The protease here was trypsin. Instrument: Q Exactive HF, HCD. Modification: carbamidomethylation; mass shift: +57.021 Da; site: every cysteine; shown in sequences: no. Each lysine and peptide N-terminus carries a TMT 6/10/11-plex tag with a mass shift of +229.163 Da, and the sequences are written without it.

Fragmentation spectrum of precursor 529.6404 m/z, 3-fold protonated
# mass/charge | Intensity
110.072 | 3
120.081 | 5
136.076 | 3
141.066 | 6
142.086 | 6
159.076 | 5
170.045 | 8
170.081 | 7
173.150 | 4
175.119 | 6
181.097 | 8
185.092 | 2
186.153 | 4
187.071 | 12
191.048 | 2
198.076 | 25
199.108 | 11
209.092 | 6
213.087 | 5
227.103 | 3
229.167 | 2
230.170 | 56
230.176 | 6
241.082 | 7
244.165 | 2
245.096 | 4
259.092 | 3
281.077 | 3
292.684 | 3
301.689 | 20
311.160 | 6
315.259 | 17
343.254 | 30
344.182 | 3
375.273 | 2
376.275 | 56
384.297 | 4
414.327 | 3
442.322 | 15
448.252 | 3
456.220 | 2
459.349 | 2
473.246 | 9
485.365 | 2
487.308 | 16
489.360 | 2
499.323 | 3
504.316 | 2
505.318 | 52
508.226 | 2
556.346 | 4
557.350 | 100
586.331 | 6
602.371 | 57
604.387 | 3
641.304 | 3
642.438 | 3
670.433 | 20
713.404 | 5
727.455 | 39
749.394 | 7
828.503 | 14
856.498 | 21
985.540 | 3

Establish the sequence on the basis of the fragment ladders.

The precursor sits at m/z 529.6404 with charge 3+, so the neutral mass is 1585.899 Da.

y ions read from the C-terminal end; the starting point is water plus a proton (19.018):
y1 376.275: +357.257 = K(+229.16)
y2 505.318: +129.043 = E
y3 602.371: +97.053 = P
Difference between MH+ and the last y ion: 984.54 = an open gap

Series: b; read from: N-terminus; start: a proton (1.007):
b1 343.254: +342.247 = L/I with the terminal +229.16
b2 442.322: +99.068 = V
b3 557.350: +115.028 = D
b4 670.433: +113.083 = L/I
b5 727.455: +57.022 = G
b6 856.498: +129.043 = E
b7 985.540: +129.042 = E
From the last b ion up to MH+ less water: 583.36 = an open gap

The peptide comes out as IVDLGEEPEK, calculated mass 1585.897 Da. These steps cannot tell L from I.

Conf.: 0.99
Peaks accounted for:
159.08	int GE-CO
187.07	int GE
199.11	int EP-CO
209.09	int EP-H2O
227.10	int EP
230.17	whole tag
241.08	int EE-H2O
259.09	int EE
292.68	y3-H2O²⁺
301.69	y3²⁺
315.26	a1
343.25	b1
376.28	y1
414.33	a2
442.32	b2
487.31	y2-H2O
505.32	y2
557.35	b3
602.37	y3
642.44	a4
670.43	b4
713.40	y4-H2O
727.46	b5
828.50	a6
856.50	b6
985.54	b7